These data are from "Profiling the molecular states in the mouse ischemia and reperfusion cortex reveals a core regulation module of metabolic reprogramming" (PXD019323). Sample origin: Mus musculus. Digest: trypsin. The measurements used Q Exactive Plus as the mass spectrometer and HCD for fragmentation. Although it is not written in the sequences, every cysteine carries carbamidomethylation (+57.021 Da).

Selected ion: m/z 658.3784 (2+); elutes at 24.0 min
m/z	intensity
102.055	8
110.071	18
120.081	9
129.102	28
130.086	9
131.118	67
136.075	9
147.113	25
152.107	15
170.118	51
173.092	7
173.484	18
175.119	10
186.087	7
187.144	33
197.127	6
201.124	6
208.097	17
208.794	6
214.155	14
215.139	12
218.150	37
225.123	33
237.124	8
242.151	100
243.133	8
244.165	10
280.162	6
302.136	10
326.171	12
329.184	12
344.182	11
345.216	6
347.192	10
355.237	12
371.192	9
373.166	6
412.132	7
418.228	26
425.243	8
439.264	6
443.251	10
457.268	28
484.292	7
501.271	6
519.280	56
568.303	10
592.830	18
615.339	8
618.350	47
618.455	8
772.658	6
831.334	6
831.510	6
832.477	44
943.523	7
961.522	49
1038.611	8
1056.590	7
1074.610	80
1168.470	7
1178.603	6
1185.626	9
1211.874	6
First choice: LQLEK(hib)VTAEAK [fairly high]
Formula: C58H102N14O20 | Mass error: +2.1 ppm | Share of listed intensity explained: 66% | Residues the ladder does not order: L1-Q2
Assignments:
ion	m/z
immonium E	102.055
y1-H2O	129.102
y1-NH3	130.086
y1	147.113
internal TA	173.092
y2-NH3	201.124
a2	214.155
internal LE-CO	215.139
y2	218.150
b2-NH3	225.123
b2	242.151
internal LE	243.133
internal TAE	302.136
internal EK(hib)-H2O	326.171
y3-H2O	329.184
internal EK(hib)	344.182
y3	347.192
b3	355.237
internal QLE	371.192
y4	418.228
internal EK(hib)V-H2O	425.243
internal EK(hib)V	443.251
internal LEK(hib)	457.268
y5-H2O	501.271
y5	519.280
y10-H2O^2	592.830
y6	618.350
y7	832.477
y8-H2O	943.523
y8	961.522
y9-H2O	1056.590
y9	1074.610
y10-NH3	1185.626